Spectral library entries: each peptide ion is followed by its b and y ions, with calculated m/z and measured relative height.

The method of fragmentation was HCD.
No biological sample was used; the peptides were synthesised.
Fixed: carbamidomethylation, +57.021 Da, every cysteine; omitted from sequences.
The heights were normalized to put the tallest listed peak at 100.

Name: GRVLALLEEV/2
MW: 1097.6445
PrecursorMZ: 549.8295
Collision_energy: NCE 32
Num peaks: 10
118.0863 23 y1
247.1288 8 y2
362.2474 5 b7++
376.1714 2 y3
426.2823 5 b4
497.3195 15 b5
610.4035 78 b6
723.4875 70 b7
852.5302 100 b8
981.5728 38 b9

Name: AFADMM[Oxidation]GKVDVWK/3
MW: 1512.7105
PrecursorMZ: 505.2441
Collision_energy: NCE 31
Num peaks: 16
147.1128 27 y1
219.1128 33 b2
290.1499 2 b3
333.1921 20 y2
416.2398 2 y7++
432.2605 14 y3
489.7575 11 y8++
547.2875 8 y4
555.2777 33 y9++
612.7912 31 y10++
646.3559 12 y5
648.3098 100 y11++
721.8440 12 y12++
774.4509 4 y6
831.4723 22 y7
978.5077 7 y8

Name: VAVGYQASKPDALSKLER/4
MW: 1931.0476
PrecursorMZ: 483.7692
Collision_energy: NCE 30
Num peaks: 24
171.1128 52 b2
175.1190 8 y1
249.1571 2 y6+++
270.1812 3 b3
316.6899 3 y5++
373.2320 3 y6++
408.7505 12 y7++
417.2456 6 y3
481.6036 10 y13+++
514.7904 13 y9++
535.9580 23 y14+++
554.9651 82 y15+++
578.8379 6 y10++
587.9880 100 y16+++
611.6670 39 y17+++
618.3246 2 b6
622.3539 20 y11++
632.3726 11 y5
657.8724 39 y12++
721.9017 24 y13++
745.4567 3 y6
803.4334 5 y14++
831.9441 35 y15++
1028.5735 10 y9

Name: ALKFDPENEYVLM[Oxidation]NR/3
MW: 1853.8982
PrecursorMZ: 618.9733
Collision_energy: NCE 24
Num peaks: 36
175.1190 2 y1
185.1284 8 b2
275.1443 10 y4++
289.1619 9 y2
313.2234 3 b3
324.6785 10 y5++
336.6894 1 b6++
401.2107 4 b7++
406.2102 13 y6++
436.1973 29 y3
458.2322 11 b8++
460.2918 3 b4
470.7315 2 y7++
522.7535 33 b9++
527.7529 5 y8++
549.2814 100 y4
575.3188 24 b5
604.2852 18 b10++
640.8006 10 y10++
648.3497 80 y5
653.8193 9 b11++
672.3715 3 b6
698.3141 1 y11++
710.3614 2 b12++
771.8483 1 y12++
783.8791 1 b13++
801.4141 24 b7
811.4131 50 y6
835.8958 9 y13++
892.4378 1 y14++
915.4570 12 b8
940.4557 10 y7
1044.4996 27 b9
1054.4987 7 y8
1207.5630 10 b10
1306.6313 4 b11

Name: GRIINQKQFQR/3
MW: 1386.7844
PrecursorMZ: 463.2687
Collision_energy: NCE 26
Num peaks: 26
175.1190 14 y1
214.1299 5 b2
220.6526 1 b4++
225.6266 1 y3++
277.6741 7 b5++
289.6559 7 y4++
303.1775 9 y2
341.7034 4 b6++
353.7034 15 y5++
405.7509 6 b7++
417.7327 5 y6++
440.2980 30 b4
450.2459 59 y3
469.7802 25 b8++
474.7541 7 y7++
531.2961 3 y8++
543.3143 4 b9++
554.3409 33 b5
578.3045 100 y4
587.8382 5 y9++
607.3436 2 b10++
682.3995 33 b6
706.3995 15 y5
810.4944 12 b7
834.4581 2 y6
948.5010 1 y7

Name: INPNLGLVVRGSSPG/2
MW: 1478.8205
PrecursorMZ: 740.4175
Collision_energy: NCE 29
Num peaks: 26
173.0921 42 y2
228.1343 23 b2
260.1241 8 y3
325.1870 22 b3
404.1776 1 y5
439.2299 8 b4
521.3062 1 y11++
552.3140 8 b5
560.2787 11 y6
578.3276 1 y12++
609.3355 4 b6
626.8541 100 y13++
659.3471 22 y7
683.8755 4 y14++
722.4196 3 b7
758.4155 29 y8
821.4880 1 b8
871.4996 14 y9
928.5211 71 y10
1041.6051 25 y11
1076.6575 2 b10
1155.6481 11 y12
1220.7109 3 b12
1252.7008 34 y13
1307.7430 7 b13
1366.7438 1 y14

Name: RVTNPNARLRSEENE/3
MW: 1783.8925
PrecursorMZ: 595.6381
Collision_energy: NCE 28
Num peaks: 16
148.0604 64 y1
256.1768 6 b2
262.1034 47 y2
341.6852 18 b6++
357.2245 9 b3
377.2037 12 b7++
391.1460 6 y3
455.2543 42 b8++
471.2674 100 b4
511.7963 5 b9++
657.8235 16 y11++
682.3631 14 b6
753.4002 7 b7
765.3688 27 y13++
814.9030 40 y14++
876.4058 11 y7

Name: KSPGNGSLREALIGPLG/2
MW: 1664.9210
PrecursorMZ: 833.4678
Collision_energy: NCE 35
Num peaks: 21
189.1234 19 y2
216.1343 23 b2
286.1761 100 y3
343.1976 71 y4
456.2816 8 y5
549.2885 9 b11++
591.8457 11 y12++
605.8306 22 b12++
662.3726 15 b13++
725.9042 9 y15++
769.4454 13 y8
795.9517 8 b16++
1097.5698 9 b11
1125.6626 10 y11
1182.6841 44 y12
1210.6538 24 b12
1296.7271 24 y13
1323.7379 17 b13
1353.7485 16 y14
1380.7594 15 b14
1450.8013 39 y15

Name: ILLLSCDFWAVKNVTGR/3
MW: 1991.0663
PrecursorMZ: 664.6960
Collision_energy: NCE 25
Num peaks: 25
175.1190 1 y1
227.1754 68 b2
232.1404 1 y2
333.1881 1 y3
337.7008 1 y6++
340.2595 31 b3
387.2350 1 y7++
422.7536 1 y8++
432.2565 1 y4
453.3435 4 b4
515.7933 1 y9++
540.3755 1 b5
546.2994 3 y5
646.8409 4 y11++
674.3944 3 y6
726.8563 16 y12++
770.3723 85 y13++
773.4628 2 y7
815.4332 1 b7
826.9143 67 y14++
844.4999 3 y8
883.4564 100 y15++
939.9984 12 y16++
1030.5792 1 y9
1177.6477 1 y10

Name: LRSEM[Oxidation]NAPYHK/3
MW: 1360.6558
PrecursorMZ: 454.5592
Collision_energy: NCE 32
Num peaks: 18
147.1128 11 y1
243.6372 5 b4++
270.1924 7 b2
272.6476 15 y4++
284.1717 44 y2
317.1549 16 b5++
357.2245 4 b3
374.1763 14 b6++
409.6949 8 b7++
447.2350 17 y3
486.2671 42 b4
544.2878 100 y4
608.2824 2 b10++
615.3250 14 y5
633.3025 32 b5
729.3679 5 y6
747.3454 41 b6
818.3825 2 b7

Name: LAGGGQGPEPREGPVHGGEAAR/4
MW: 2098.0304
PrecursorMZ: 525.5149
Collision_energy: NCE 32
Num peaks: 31
175.1190 4 y1
185.1284 29 b2
242.1499 3 b3
317.1932 4 y3
349.1725 33 y7++
444.8971 6 y13+++
446.2358 1 y4
447.2330 2 y9++
475.7438 10 y10++
503.2572 6 y5
520.2622 7 y15+++
539.2693 19 y16+++
540.2651 3 y11++
560.2787 36 y6
575.2860 1 b12++
581.9556 7 y17+++
600.9627 14 y18+++
619.9698 19 y19+++
638.9771 100 y20+++
662.6561 53 y21+++
666.8420 31 y13++
697.3376 11 y7
731.3633 2 y14++
767.3682 1 b9
779.8896 28 y15++
796.4060 2 y8
808.4004 53 y16++
864.4210 1 b10
872.4297 3 y17++
900.9404 2 y18++
929.4512 2 y19++